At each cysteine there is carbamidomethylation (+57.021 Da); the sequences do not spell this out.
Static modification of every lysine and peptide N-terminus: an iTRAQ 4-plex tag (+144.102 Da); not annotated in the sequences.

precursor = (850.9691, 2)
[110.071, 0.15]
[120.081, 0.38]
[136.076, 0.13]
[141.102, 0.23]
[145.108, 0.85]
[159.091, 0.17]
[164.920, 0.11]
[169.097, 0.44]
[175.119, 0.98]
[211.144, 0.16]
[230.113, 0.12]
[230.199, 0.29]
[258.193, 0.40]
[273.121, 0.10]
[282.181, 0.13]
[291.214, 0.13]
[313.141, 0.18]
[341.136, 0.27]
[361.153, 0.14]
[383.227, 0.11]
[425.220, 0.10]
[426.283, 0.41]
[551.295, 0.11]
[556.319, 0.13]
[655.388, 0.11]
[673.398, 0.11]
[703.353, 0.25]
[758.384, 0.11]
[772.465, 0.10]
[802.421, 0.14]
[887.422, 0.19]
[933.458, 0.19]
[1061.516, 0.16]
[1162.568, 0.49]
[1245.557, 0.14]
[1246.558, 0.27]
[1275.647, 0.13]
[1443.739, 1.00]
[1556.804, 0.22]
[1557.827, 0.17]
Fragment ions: 175.119 = y1, 703.353 = y6, 802.421 = y7, 933.458 = y8, 1061.516 = y9, 1162.568 = y10, 1275.647 = y11, 1443.739 = y13, 258.193 = b1, 426.283 = b3, 273.121 = y2-NH3, 230.199 = a1, 141.102 = int. PA-CO, 169.097 = int. PA, 230.113 = int. TQ, 282.181 = int. PAI, 361.153 = int. TQM, 383.227 = int. PAIT, 159.091 = imm. W, 145.108 = whole tag
ID: LPAITQMVGGLWDR, 99%
PTMs: only the fixed ones | Calculated monoisotopic mass: 1699.9201 Da | Explained intensity: 67% | Backbone bonds with an ion: 8 of 13 | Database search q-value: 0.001 | Protein's organism: Mus musculus | Order taken from the database: P2-A3, G9-D13

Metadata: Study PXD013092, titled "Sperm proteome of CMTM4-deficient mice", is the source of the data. The sample was obtained from Mus musculus. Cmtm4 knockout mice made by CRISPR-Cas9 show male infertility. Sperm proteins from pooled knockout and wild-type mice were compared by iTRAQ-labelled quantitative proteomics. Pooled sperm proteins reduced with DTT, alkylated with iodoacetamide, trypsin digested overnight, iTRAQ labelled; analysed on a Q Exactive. The sample: material: sperm; itraq mix: Cmtm4 knockout and wild type. The sample was digested using trypsin. Mass spectrometer used: Q Exactive.